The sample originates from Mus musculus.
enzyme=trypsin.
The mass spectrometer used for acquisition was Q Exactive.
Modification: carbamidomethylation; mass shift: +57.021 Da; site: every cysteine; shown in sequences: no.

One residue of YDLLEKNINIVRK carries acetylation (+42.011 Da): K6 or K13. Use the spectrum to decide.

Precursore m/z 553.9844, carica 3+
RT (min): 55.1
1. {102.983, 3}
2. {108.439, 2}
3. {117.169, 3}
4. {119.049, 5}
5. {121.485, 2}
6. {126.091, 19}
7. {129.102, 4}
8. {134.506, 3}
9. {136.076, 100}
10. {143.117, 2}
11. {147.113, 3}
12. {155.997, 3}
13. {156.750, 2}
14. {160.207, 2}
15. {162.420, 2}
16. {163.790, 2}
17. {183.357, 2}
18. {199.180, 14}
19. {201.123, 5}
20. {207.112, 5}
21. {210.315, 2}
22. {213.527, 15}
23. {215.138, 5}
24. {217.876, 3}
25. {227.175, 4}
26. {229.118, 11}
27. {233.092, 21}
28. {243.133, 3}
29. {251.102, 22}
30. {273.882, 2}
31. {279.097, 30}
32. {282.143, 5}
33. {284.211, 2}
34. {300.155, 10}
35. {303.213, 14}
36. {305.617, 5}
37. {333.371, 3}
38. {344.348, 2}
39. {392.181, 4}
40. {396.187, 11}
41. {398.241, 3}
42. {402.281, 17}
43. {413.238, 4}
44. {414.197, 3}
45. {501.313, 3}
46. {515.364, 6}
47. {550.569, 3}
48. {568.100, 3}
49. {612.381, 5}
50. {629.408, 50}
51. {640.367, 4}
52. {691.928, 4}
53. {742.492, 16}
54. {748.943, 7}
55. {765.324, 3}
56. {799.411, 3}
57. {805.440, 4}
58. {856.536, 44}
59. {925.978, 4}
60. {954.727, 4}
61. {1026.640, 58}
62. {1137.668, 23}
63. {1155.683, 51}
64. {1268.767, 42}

So it is K6: YDLLEK(ac)NINIVRK. Judged by y3 at 402.281, y5 at 629.408 and y7 at 856.536, the fit is to K6 and not to K13.

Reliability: 0.99
Matched peaks: Imm-K(ac)-NH3 126.091; y1-H2O 129.102; Imm-Y 136.076; Imm-K(ac) 143.117; y1 147.113; int LL-CO 199.180; int DL-CO 201.123; int LE-CO 215.138; int LL 227.175; int DL 229.118; int LE 243.133; a2 251.102; b2 279.097; int EK(ac)-H2O 282.143; int EK(ac) 300.155; y2 303.213; b3 392.181; int EK(ac)N-H2O 396.187; int K(ac)NI 398.241; y3 402.281; int LEK(ac) 413.238; int EK(ac)N 414.197; y4 515.364; y5-NH3 612.381; y5 629.408; y6 742.492; y12^2 748.943; y7 856.536; y8 1026.640; y9-H2O 1137.668; y9 1155.683; y10 1268.767